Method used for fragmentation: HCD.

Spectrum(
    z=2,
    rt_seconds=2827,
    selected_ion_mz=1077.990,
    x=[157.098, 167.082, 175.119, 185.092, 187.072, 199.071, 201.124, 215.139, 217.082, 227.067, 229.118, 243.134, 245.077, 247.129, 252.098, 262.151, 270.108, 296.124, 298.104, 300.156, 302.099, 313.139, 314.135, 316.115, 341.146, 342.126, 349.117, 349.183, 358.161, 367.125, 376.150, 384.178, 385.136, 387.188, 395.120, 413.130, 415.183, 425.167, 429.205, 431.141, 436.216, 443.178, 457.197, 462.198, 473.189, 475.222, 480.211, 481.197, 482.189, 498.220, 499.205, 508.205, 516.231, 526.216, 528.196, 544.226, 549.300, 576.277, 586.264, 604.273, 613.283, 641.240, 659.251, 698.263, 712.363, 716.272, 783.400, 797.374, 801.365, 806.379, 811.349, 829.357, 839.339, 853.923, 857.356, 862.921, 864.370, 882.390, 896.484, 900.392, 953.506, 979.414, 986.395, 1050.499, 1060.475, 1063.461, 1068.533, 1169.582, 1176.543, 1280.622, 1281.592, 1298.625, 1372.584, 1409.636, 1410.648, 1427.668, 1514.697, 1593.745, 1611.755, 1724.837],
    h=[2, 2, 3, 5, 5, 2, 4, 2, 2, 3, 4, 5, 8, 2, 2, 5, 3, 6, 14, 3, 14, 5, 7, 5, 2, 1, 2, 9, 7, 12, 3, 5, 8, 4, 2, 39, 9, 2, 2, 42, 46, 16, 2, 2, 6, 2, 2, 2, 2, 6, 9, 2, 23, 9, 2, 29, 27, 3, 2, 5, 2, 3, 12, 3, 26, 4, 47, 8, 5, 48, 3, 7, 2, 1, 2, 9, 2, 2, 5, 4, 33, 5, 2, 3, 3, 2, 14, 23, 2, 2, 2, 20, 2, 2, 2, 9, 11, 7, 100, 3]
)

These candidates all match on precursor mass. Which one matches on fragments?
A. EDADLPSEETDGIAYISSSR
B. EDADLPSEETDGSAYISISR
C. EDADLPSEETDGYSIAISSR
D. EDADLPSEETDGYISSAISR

The answer is A, EDADLPSEETDGIAYISSSR. The matched b and y ions number 25 for A, 19 for B, 20 for C and 19 for D.

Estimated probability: 0.99
Ion assignments:
175.119  y1 +R
262.151  y2 +S
349.183  y3 +S
436.216  y4 +S
549.300  y5 +I
712.363  y6 +Y
783.400  y7 +A
896.484  y8 +I
953.506  y9 +G
1068.533  y10 +D
1169.582  y11 +T
1298.625  y12 +E
1427.668  y13 +E
1514.697  y14 +S
1611.755  y15 +P
806.379  y15++
1724.837  y16 +L
862.921  y16++
245.077  b2 +ED
316.115  b3 +A
431.141  b4 +D
544.226  b5 +L
857.356  b8 +PSE
986.395  b9 +E
1372.584  b13
1280.622  y12-H2O
1281.592  y12-NH3
1410.648  y13-NH3
1593.745  y15-H2O
797.374  y15-H2O++
853.923  y16-H2O++
227.067  b2-H2O
298.104  b3-H2O
413.130  b4-H2O
526.216  b5-H2O
839.339  b8-H2O
217.082  a2
516.231  a5
829.357  a8
157.098  int. PS-CO
167.082  int. PS-H2O
185.092  int. PS
187.072  int. DA
201.124  int. IS
229.118  int. DL
296.124  int. PSE-H2O
300.156  int. ADL
302.099  int. DAD
314.135  int. PSE
387.188  int. TDGI
415.183  int. DADL
443.178  int. PSEE
659.251  int. PSEETD